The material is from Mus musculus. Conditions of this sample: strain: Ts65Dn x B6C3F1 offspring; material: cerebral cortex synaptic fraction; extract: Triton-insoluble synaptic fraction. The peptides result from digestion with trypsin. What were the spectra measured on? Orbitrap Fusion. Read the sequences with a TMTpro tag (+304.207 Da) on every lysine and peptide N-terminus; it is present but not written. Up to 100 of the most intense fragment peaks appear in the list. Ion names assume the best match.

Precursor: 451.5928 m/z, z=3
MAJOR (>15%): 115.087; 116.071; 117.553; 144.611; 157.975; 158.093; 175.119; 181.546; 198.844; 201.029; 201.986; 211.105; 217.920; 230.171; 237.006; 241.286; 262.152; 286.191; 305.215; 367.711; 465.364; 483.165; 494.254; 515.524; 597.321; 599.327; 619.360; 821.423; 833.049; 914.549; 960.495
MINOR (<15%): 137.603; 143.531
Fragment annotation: 158.093 y1-NH3; 175.119 y1; 262.152 y2; 305.215 whole tag; 367.711 b4++; 619.360 y5; 821.423 y7; 960.495 y8-NH3
Suggested sequence: ARSDMLLSR
Certainty: 95%
Close rivals: none found
Elemental formula: C50[13C]7H102N16[15N]2O17S | Precursor mass error: -0.1 ppm | Matched intensity: 40% | Bonds covered: 4 of 8 | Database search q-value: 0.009 | Protein match: Protein NipSnap homolog 2 (Nipsnap2, O55126)